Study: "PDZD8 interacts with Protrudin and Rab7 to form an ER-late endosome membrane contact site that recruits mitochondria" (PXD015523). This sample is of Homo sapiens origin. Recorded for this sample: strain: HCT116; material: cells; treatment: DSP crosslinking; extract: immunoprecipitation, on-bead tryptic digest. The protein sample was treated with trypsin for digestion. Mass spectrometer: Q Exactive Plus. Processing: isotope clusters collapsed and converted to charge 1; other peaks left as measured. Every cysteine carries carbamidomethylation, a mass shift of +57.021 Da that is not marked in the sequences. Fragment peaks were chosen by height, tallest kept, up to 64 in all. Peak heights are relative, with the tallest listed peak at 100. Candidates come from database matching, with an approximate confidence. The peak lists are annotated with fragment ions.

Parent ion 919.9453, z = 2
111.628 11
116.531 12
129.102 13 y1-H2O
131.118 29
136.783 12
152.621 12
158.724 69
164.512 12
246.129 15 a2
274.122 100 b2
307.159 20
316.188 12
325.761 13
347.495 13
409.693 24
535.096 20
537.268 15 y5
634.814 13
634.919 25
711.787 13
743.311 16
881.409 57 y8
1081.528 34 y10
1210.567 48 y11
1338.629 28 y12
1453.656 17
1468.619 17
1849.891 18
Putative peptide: LCLNQETVCLASTAMK, fairly high
Monoisotopic mass: 1837.8736 Da
Cleavages seen: 6 of 15
From protein: F-box/WD repeat-containing protein 1A (BTRC, Q9Y297)
Taxon: Homo sapiens
Neutral mass: 1837.876 Da
Residues whose order the peaks leave open: L1-C2, L3-N4, T7-V8, C9-A11, S12-K16